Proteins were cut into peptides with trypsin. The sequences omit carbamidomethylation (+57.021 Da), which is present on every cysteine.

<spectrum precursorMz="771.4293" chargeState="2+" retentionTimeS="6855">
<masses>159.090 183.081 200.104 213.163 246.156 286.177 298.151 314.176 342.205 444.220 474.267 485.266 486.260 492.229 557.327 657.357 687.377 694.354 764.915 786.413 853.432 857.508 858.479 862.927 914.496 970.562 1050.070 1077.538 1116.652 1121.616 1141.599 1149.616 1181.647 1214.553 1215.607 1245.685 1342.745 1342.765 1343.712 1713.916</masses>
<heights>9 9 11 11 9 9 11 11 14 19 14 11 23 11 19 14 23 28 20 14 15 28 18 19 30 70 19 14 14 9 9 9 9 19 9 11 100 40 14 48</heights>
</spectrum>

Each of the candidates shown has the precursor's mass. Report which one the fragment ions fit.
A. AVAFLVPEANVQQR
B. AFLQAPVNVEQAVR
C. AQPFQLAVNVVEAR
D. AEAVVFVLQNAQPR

C = AQPFQLAVNVVEAR. Ion types: b and y; matched: 0 for A, 1 for B, 8 for C and 0 for D.

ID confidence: 99%
Fragment ions: 200.104: b(2) | 246.156: y(2) | 444.220: b(4) | 474.267: y(4) | 687.377: y(6) | 970.562: y(9) | 1245.685: y(11) | 1342.745: y(12)